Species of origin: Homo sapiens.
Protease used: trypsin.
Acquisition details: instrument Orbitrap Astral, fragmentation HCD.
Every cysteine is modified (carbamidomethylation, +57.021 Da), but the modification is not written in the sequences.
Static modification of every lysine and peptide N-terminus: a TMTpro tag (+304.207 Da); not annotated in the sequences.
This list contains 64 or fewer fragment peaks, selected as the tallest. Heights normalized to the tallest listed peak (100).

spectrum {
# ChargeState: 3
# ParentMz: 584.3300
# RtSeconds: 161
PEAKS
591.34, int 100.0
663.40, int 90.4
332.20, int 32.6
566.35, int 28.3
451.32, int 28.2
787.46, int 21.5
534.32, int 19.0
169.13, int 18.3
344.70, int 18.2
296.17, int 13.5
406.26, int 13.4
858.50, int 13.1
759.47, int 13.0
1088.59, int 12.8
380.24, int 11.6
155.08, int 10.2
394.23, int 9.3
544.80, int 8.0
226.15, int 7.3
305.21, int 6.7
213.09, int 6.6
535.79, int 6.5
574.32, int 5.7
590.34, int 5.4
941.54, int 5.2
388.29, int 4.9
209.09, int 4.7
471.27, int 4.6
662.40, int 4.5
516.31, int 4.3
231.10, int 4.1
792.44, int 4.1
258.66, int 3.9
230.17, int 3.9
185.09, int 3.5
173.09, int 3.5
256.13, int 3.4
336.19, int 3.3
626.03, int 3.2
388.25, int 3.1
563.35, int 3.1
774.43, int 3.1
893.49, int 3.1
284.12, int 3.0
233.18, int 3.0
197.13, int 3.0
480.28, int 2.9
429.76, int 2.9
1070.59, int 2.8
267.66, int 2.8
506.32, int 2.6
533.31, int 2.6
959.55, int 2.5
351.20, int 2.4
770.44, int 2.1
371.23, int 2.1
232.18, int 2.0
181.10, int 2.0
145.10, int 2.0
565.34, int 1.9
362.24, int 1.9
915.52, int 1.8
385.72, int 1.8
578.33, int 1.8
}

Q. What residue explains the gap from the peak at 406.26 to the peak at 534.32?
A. The residue matching the gap of 128.06 is glutamine (Q), residue mass 128.06.

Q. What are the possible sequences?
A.
  TQGPVATEPDK | high

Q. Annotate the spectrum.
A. 591.34 -> b3 | 663.40 -> y3 | 332.20 -> y3(2+) | 566.35 -> y2 | 451.32 -> y1 | 787.46 -> b5 | 534.32 -> b2 | 169.13 -> int PV-CO | 406.26 -> b1 | 858.50 -> b6 | 759.47 -> a5 | 1088.59 -> b8 | 155.08 -> int GP | 305.21 -> intact tag | 213.09 -> int PD | 574.32 -> b3-NH3 | 941.54 -> b7-H2O | 516.31 -> b2-H2O | 231.10 -> int TE | 792.44 -> y4 | 185.09 -> int PD-CO | 173.09 -> int AT | 563.35 -> a3 | 774.43 -> y4-H2O | 893.49 -> y5 | 197.13 -> int PV | 506.32 -> a2 | 959.55 -> b7 | 770.44 -> b5-NH3 | 145.10 -> int AT-CO | 578.33 -> parent-H2O(3+)

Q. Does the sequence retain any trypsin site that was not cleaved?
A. Zero.

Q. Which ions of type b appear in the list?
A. b1, b2, b3, b5, b6, b7 and b8.